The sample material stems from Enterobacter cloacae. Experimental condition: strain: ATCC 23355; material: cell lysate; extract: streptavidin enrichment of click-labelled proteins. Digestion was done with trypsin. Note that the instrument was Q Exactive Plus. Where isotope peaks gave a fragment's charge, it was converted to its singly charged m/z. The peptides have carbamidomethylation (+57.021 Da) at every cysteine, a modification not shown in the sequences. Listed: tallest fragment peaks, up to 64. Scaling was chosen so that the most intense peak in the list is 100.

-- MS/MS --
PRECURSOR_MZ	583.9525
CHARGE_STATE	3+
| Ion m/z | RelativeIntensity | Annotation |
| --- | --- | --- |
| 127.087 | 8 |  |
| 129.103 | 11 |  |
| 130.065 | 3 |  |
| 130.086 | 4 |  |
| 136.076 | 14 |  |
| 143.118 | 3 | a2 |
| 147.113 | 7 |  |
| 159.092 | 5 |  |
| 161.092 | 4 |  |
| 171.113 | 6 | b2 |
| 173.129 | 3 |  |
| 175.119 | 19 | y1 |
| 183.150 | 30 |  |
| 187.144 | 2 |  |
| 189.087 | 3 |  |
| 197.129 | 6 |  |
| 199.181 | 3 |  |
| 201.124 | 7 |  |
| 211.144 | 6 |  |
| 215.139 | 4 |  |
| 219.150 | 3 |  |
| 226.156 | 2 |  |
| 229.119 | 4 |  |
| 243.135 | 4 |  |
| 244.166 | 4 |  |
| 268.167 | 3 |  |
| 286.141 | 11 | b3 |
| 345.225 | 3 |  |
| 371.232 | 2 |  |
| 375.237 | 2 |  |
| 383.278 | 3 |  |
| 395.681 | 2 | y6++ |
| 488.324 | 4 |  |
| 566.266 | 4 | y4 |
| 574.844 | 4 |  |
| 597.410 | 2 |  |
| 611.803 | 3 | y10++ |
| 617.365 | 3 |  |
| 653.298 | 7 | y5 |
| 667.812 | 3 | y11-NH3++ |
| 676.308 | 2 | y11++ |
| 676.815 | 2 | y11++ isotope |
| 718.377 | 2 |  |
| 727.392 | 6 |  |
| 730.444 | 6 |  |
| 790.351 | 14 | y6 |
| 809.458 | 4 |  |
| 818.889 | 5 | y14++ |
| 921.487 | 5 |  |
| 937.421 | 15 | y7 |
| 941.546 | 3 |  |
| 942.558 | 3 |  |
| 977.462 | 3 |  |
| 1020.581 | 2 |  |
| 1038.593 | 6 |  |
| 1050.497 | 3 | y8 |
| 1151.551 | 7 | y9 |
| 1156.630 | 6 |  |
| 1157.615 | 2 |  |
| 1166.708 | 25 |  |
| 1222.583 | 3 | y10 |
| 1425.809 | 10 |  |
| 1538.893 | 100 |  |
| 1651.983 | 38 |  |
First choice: IGDIEATLFHSEFDR (firm)
Calculated mass: 1748.8370 Da
Backbone bonds with an ion: 12 of 14
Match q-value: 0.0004
Organism: Enterobacter cloacae
Order not fixed by the main ion series: E12-D14